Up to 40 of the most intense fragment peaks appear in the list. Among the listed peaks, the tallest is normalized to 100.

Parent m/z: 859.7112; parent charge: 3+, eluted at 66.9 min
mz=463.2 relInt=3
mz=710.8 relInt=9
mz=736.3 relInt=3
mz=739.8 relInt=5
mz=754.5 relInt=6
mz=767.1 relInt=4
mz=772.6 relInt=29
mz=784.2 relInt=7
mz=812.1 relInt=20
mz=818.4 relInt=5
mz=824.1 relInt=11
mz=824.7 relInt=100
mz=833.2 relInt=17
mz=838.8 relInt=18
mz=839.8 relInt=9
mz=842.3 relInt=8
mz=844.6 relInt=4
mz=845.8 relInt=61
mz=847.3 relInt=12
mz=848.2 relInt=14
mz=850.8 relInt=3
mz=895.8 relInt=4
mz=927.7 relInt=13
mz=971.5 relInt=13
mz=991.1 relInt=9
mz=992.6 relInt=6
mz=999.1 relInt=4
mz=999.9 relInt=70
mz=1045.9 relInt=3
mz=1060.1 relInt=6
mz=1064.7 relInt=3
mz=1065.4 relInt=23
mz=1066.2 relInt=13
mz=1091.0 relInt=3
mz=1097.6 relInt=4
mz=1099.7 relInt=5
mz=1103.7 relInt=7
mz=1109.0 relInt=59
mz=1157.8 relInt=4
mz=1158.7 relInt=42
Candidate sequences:
* YVVSMGSC[Carbamidomethyl]AN[Deamidated]GGGYYHYSYSVVR, probability 40%
Observed mass: 2576.112 Da
Fragment matches:
mz=463.2 relInt=3 assignment=none
mz=710.8 relInt=9 assignment=none
mz=736.3 relInt=3 assignment=none
mz=739.8 relInt=5 assignment=none
mz=754.5 relInt=6 assignment=y13++
mz=767.1 relInt=4 assignment=none
mz=772.6 relInt=29 assignment=y21+++
mz=784.2 relInt=7 assignment=none
mz=812.1 relInt=20 assignment=y14++
mz=818.4 relInt=5 assignment=none
mz=824.1 relInt=11 assignment=none
mz=824.7 relInt=100 assignment=none
mz=833.2 relInt=17 assignment=none
mz=838.8 relInt=18 assignment=y15-H2O++ or y15-NH3++
mz=839.8 relInt=9 assignment=none
mz=842.3 relInt=8 assignment=none
mz=844.6 relInt=4 assignment=none
mz=845.8 relInt=61 assignment=none
mz=847.3 relInt=12 assignment=y15++
mz=848.2 relInt=14 assignment=none
mz=850.8 relInt=3 assignment=none
mz=895.8 relInt=4 assignment=none
mz=927.7 relInt=13 assignment=y16++
mz=971.5 relInt=13 assignment=none
mz=991.1 relInt=9 assignment=none
mz=992.6 relInt=6 assignment=y8-H2O
mz=999.1 relInt=4 assignment=none
mz=999.9 relInt=70 assignment=y18++
mz=1045.9 relInt=3 assignment=none
mz=1060.1 relInt=6 assignment=none
mz=1064.7 relInt=3 assignment=none
mz=1065.4 relInt=23 assignment=y19++
mz=1066.2 relInt=13 assignment=none
mz=1091.0 relInt=3 assignment=none
mz=1097.6 relInt=4 assignment=none
mz=1099.7 relInt=5 assignment=none
mz=1103.7 relInt=7 assignment=none
mz=1109.0 relInt=59 assignment=none
mz=1157.8 relInt=4 assignment=none
mz=1158.7 relInt=42 assignment=none

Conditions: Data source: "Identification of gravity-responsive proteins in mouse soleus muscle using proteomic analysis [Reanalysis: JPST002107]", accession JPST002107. The sample material stems from Mus musculus. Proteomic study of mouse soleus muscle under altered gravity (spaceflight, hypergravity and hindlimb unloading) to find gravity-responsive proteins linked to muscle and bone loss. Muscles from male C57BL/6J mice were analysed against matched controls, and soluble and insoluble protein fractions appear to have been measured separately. Protease for the digest: trypsin. For these measurements the instrument was LTQ Orbitrap Elite. The fragment scans are low resolution (about ±0.5 m/z).